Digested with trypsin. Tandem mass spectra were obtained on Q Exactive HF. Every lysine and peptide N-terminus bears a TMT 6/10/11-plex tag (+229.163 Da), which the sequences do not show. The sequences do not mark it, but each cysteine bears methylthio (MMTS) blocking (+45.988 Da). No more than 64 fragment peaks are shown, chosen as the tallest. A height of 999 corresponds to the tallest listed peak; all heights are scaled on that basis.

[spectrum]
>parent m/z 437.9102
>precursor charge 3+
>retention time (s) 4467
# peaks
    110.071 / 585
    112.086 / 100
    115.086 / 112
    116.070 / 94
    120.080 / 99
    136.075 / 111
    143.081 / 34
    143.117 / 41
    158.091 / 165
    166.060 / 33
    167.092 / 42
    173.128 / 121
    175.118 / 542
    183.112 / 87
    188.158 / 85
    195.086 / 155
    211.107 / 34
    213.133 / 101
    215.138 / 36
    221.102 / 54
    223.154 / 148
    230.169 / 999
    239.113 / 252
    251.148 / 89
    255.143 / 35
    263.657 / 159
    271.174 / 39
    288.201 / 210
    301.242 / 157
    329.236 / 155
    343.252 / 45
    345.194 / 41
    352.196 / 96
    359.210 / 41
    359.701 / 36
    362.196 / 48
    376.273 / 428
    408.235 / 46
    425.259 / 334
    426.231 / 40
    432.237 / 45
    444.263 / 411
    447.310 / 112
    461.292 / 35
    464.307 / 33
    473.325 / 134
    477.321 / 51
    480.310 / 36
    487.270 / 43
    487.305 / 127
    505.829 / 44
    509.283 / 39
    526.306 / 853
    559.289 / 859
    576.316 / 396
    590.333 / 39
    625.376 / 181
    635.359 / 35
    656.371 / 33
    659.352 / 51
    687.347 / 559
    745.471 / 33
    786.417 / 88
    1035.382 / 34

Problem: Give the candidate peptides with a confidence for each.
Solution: VDDQVTHIR
Probability correct: 99%
Other candidates: none close

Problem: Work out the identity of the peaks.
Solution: 230.169 tag ion | 559.289 b3 | 526.306 y4 | 110.071 immonium H | 687.347 b4 | 175.118 y1 | 444.263 b2 | 425.259 y3 | 239.113 int TH | 288.201 y2 | 625.376 y5 | 158.091 y1-NH3 | 263.657 y4^2 | 301.242 a1 | 329.236 b1 | 223.154 int HI-CO | 213.133 y3^2 | 112.086 immonium R-NH3 | 352.196 int THI | 251.148 int HI | 786.417 b5 | 221.102 int TH-H2O | 659.352 a4 | 408.235 y3-NH3 | 432.237 p-NH3^3 | 509.283 y4-NH3 | 271.174 y2-NH3 | 255.143 y4-NH3^2

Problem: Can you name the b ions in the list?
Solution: b1, b2, b3, b4 and b5.

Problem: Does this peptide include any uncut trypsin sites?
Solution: There are none.